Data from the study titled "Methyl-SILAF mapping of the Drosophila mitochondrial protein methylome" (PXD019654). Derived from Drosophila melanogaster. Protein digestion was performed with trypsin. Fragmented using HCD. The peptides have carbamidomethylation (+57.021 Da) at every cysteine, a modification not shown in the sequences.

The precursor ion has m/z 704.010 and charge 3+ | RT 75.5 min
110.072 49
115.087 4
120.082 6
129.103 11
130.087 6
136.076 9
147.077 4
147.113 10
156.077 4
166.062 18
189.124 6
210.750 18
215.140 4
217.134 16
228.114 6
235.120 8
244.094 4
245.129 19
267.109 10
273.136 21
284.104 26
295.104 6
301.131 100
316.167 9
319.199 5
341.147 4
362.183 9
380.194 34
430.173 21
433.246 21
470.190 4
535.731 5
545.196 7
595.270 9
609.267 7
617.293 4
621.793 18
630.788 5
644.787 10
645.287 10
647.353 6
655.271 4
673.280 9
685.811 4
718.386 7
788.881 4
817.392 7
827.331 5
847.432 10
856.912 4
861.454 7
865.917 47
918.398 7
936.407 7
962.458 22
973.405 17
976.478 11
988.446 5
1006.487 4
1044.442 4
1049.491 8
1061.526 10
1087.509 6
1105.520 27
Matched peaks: {"147.113": "y1 +K", "319.199": "y3 +AT", "647.353": "y6 +GRD", "718.386": "y7 +A", "847.432": "y8 +E", "962.458": "y9 +D", "1061.526": "y10 +V", "788.881": "y15 2+", "817.392": "y16 2+ +G", "865.917": "y17 2+ +P", "380.194": "b3 +LEH", "936.407": "b9", "1049.491": "b10 +L", "129.103": "y1-H2O", "130.087": "y1-NH3", "856.912": "y17-H2O 2+", "362.183": "b3-H2O", "918.398": "b9-H2O", "215.140": "a2", "244.094": "int. GGE", "341.147": "int. PGGE", "470.190": "int. PGGEE", "110.072": "immonium H"}
Call: LEHPGGEESLVDEAGRDATK (prob. 0.99)
Mods: none; Elemental formula: C87H140N26O35; Matched intensity: 35%; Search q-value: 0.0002; Stretches of unproven order: L1-H3, G6-S9, G15-D17, A18-T19